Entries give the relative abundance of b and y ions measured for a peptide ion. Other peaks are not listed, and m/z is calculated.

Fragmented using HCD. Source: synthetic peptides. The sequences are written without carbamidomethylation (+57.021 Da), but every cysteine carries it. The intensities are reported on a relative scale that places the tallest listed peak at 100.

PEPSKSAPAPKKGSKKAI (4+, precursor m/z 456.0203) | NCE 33
132.102 (13) [y1]
203.139 (17) [y2]
227.103 (100) [b2]
270.145 (4) [b5²⁺]
302.195 (3) [y6²⁺]
313.661 (6) [b6²⁺]
319.547 (2) [y9³⁺]
324.155 (4) [b3]
331.234 (16) [y3]
349.179 (15) [b7²⁺]
364.201 (9) [b11³⁺]
366.242 (12) [y7²⁺]
375.577 (44) [y11³⁺]
397.706 (1) [b8²⁺]
399.256 (3) [y12³⁺]
406.900 (2) [b12³⁺]
411.187 (8) [b4]
430.290 (6) [y8²⁺]
433.224 (2) [b9²⁺]
470.965 (4) [y14³⁺]
478.816 (87) [y9²⁺]
499.975 (6) [y15³⁺]
514.335 (25) [y10²⁺]
532.326 (77) [y16³⁺]
539.282 (6) [b5]
546.361 (3) [y5]
562.861 (77) [y11²⁺]
563.993 (3) [b17³⁺]
575.340 (3) [y17³⁺]
598.380 (15) [y12²⁺]
603.382 (23) [y6]
641.896 (29) [y13²⁺]
705.943 (11) [y14²⁺]
731.477 (19) [y7]
749.459 (14) [y15²⁺]
859.572 (4) [y8]
956.625 (13) [y9]
1027.662 (2) [y10]
1124.715 (4) [y11]

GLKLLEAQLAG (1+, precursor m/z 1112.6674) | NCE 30
299.208 (24) [b3]
412.292 (100) [b4]
525.376 (93) [b5]
654.419 (69) [b6]
725.456 (81) [b7]
853.514 (91) [b8]
966.598 (84) [b9]
1037.635 (59) [b10]

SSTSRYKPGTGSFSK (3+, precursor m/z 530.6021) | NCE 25
147.113 (15) [y1]
175.071 (18) [b2]
234.145 (7) [y2]
390.698 (100) [y8²⁺]
405.709 (10) [b7²⁺]
454.235 (15) [b8²⁺]
454.745 (7) [y9²⁺]
468.245 (1) [y4]
482.746 (4) [b9²⁺]
519.252 (14) [b5]
525.267 (58) [y5]
533.270 (3) [b10²⁺]
605.297 (4) [b12²⁺]
614.328 (1) [y11²⁺]
626.314 (8) [y6]
657.844 (7) [y12²⁺]
678.831 (12) [b13²⁺]
682.315 (10) [b6]
683.336 (16) [y7]
708.367 (30) [y13²⁺]
722.347 (30) [b14²⁺]
751.884 (7) [y14²⁺]
780.389 (46) [y8]
810.410 (46) [b7]